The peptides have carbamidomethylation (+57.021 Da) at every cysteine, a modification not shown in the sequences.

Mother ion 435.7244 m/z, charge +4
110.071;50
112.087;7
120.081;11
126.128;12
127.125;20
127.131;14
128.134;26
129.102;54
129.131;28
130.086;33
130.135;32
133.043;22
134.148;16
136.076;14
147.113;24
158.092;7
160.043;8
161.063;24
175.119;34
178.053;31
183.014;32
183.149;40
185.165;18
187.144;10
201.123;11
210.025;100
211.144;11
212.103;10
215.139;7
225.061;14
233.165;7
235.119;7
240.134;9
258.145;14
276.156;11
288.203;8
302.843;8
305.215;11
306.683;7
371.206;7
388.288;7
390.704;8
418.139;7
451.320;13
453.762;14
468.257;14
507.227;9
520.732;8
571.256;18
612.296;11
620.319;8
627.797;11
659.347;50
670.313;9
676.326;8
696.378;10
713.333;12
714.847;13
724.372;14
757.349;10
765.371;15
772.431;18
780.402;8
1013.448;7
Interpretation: PLTTVREHCEQLEK, very likely
Error: +0.7 ppm
Cleavages seen: 6 of 13
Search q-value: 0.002
Species: Mus musculus
Cleavage: one end was not made by the enzyme
Order not fixed by the main ion series: P1-L2, T4-E10
Fragment ions: 110.071 = immonium H, 112.087 = immonium R-NH3, 129.102 = y1-H2O, 130.086 = y1-NH3, 133.043 = immonium C(cam), 147.113 = y1, 183.149 = a2, 211.144 = b2, 258.145 = y2-H2O, 276.156 = y2, 418.139 = int(CEQ), 612.296 = b10^2, 676.326 = b11^2, 714.847 = y11^2, 765.371 = y12^2

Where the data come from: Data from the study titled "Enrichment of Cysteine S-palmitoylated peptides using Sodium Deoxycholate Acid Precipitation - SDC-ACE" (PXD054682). Species in the dataset: Acyrthosiphon pisum and Mus musculus. The study introduces SDC-ACE, an enrichment method for S-palmitoylated peptides based on their co-precipitation with sodium deoxycholate under acidic conditions. It is applied to mouse brain, to six mouse tissues compared by TMTpro labelling, and to brains of diabetic db/db mice versus wild type. Experimental condition: material: tissue membrane protein fraction (pooled TMT mix of six tissues); tmt channels: kidney, heart, brain, liver, brown adipose tissue, white adipose tissue (2 replicates each), tissue mixture; extract: SDC-ACE enriched de-palmitoylated peptides; method: TMTpro labelling, high pH RP fractionation, Orbitrap Exploris 480, HCD; fraction: high pH fraction 03. Peptides were generated by digestion with trypsin. Which fragmentation method? HCD.